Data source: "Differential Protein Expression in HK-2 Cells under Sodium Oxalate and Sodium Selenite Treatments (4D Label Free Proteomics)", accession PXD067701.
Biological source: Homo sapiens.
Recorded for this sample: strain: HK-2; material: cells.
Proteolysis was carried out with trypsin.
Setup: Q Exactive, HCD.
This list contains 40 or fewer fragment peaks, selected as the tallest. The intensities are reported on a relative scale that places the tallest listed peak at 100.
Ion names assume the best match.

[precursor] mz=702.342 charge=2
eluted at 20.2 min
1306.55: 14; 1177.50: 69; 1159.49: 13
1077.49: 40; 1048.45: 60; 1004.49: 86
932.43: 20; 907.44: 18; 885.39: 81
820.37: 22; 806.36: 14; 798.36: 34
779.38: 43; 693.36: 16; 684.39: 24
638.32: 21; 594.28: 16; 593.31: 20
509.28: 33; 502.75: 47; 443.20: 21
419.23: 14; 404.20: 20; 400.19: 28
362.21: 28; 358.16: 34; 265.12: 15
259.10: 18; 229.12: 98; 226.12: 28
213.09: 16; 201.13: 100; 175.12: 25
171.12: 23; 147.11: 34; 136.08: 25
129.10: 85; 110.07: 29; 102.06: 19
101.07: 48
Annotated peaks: 1004.49 = y9 | 101.07 = imm Q | 502.75 = y9++ | 779.38 = y7 | 400.19 = b4 | 175.12 = y1 | 171.12 = b2 | 593.31 = y5 | 102.06 = imm E | 907.44 = y8
Putative peptide: IGNDPQGEAEFAR (very strong)
Mods: none | Molecular formula: C59H90N18O22 | Theoretical neutral mass: 1402.6477 Da | Bonds covered: 6 of 12 | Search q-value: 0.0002 | Neutral mass: 1402.669 Da | Termini: one end was not made by the enzyme